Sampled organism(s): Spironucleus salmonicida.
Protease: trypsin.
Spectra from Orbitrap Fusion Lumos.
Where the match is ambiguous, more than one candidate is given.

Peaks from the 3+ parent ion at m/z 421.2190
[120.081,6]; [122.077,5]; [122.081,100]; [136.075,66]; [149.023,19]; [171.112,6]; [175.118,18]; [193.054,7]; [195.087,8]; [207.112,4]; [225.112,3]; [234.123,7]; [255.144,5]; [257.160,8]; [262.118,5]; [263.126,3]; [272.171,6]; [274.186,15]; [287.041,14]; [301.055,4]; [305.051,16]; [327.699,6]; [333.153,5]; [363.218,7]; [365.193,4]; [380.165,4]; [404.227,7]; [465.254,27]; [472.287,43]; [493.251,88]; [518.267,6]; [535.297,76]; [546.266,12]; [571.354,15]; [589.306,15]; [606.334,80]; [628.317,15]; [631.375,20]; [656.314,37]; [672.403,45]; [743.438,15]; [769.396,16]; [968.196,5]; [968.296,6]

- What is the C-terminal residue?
  Arginine, written R.

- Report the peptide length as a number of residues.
  The peptide is 12 residues long.

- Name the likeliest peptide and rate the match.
  HGGIGAYANFVR
Match probability: 99%

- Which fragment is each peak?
    120.081 imm(F)
  136.075 imm(Y)
  171.112 internal-GI
  175.118 y1
  195.087 b2
  234.123 internal-NF-CO
  257.160 y2-NH3
  262.118 internal-NF
  274.186 y2
  333.153 internal-ANF
  365.193 b4
  404.227 y3-NH3
  465.254 a6
  493.251 b6
  518.267 y4-NH3
  535.297 y4
  589.306 y5-NH3
  606.334 y5
  628.317 a7
  656.314 b7
  769.396 y6

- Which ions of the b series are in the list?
  b2, b4, b6 and b7.

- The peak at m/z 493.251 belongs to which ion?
  The peak at m/z 493.251 is assigned to b6, which represents the first 6 residues (HGGIGA), charge 1+.

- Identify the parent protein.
  Large ribosomal subunit protein uL4 (SS50377_18866, V6LLG6), residues 75 to 86.

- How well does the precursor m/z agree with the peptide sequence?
  Theory gives m/z 421.2194; the error is then -0.9 ppm.